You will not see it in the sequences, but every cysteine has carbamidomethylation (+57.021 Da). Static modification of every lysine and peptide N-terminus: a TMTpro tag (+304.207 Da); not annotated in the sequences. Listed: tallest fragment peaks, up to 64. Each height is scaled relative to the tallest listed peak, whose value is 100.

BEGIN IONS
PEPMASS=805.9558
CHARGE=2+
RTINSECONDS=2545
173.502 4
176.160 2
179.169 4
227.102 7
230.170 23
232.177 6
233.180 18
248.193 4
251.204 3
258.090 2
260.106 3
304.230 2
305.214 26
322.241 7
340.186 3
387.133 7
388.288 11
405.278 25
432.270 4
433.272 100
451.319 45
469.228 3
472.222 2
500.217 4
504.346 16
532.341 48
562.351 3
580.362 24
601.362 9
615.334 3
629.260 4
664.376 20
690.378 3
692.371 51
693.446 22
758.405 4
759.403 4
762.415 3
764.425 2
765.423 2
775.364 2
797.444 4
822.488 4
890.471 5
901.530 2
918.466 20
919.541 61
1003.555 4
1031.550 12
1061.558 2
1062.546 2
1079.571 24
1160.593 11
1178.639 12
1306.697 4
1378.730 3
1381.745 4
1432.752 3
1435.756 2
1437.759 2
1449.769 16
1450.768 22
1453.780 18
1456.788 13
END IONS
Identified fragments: y1 (451.319); y2 (580.362); y3 (693.446); y4 (822.488); y5 (919.541); y6 (1079.571); y7 (1178.639); b1 (433.272); b2 (532.341); b3 (692.371); b5 (918.466); b6 (1031.550); b7 (1160.593); y2-H2O (562.351); y5-H2O (901.530); y6-H2O (1061.558); y6-NH3 (1062.546); a1 (405.278); a2 (504.346); a3 (664.376); a5 (890.471); a6 (1003.555); precursor-NH3^2+ (797.444); int PE (227.102); int CP (258.090); int VC (260.106); int PEL (340.186); int CPE (387.133); int PELE (469.228); int CPEL (500.217); cleaved tag (305.214)
Possible identities:
1. QVCPELEK (firm, 99%)
Mods: only the fixed ones
Elemental formula: C58[13C]14H121N13[15N]4O21S
Monoisotopic mass: 1609.8995 Da
Precursor mass error: -1.5 ppm
Matched intensity: 73%
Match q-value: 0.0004
Protein: Medium-chain acyl-CoA ligase ACSF2, mitochondrial (Acsf2, Q499N5)
Measured neutral mass: 1609.897 Da
Order not shown by the fragments: none

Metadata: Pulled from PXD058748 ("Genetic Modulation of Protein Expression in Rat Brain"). The biological source of the sample is Rattus norvegicus. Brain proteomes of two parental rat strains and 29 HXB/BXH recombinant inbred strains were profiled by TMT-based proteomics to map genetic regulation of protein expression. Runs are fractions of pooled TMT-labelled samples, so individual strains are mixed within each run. Proteolysis: trypsin. Fragment spectra were generated by HCD and measured on Orbitrap Fusion.